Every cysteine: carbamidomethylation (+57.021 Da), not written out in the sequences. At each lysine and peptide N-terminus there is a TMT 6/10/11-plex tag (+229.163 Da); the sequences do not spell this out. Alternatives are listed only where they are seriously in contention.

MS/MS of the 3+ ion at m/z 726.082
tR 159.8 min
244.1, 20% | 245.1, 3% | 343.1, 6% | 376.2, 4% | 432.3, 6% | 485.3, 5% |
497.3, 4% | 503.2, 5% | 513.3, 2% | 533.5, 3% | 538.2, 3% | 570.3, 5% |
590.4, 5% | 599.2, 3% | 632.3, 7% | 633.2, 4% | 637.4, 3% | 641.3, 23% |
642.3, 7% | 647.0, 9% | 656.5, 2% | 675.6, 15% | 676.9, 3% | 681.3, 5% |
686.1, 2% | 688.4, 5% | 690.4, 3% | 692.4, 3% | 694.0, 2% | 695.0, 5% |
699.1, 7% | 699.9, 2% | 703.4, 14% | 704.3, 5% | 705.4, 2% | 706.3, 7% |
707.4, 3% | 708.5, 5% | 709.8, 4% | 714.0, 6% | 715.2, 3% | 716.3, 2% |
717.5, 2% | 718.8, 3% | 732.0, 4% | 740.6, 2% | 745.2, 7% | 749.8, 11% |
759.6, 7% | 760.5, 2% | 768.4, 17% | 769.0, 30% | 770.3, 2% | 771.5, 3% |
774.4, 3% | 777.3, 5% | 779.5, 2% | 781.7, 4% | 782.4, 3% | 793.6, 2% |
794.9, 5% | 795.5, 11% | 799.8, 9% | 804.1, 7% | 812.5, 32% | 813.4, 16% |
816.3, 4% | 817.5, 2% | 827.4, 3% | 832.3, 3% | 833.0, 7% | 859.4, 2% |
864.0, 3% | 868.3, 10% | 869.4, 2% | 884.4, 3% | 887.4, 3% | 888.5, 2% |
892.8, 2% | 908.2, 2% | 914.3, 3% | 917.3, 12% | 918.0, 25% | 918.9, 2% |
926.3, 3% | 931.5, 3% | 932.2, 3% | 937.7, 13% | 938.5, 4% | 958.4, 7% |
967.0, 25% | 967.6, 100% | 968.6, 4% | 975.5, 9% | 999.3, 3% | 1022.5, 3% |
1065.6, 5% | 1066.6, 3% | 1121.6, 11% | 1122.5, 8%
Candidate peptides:
1. AGAGLGGVPGVGGLGVSAGAVVPQ: 99%
Calculated mass: 2175.2215 Da
Cleavages seen: 10 of 23
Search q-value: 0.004
Precursor neutral mass: 2175.224 Da
Cleavage: one end was not made by the enzyme
Order taken from the database: A1-V8, P9-V11, G12-L14, V16-S17, P23-Q24
Marked peaks: 244.1 -> y2, 343.1 -> y3, 513.3 -> y5, 570.3 -> y6, 641.3 -> y7, 827.4 -> y9, 884.4 -> y10, 812.5 -> b8, 1065.6 -> b11, 647.0 -> b14++, 675.6 -> b15++, 768.4 -> b17++, 868.3 -> b20++, 918.0 -> b21++, 967.0 -> b22++, 642.3 -> y7 iso1, 813.4 -> b8 iso1, 1066.6 -> b11 iso1

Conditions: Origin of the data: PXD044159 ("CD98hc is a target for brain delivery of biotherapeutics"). Source species: Homo sapiens. The digest was prepared with trypsin. The instrument was Orbitrap Fusion, and the fragmentation method was CID. Low-resolution MS/MS; allow 0.5 m/z on fragment masses.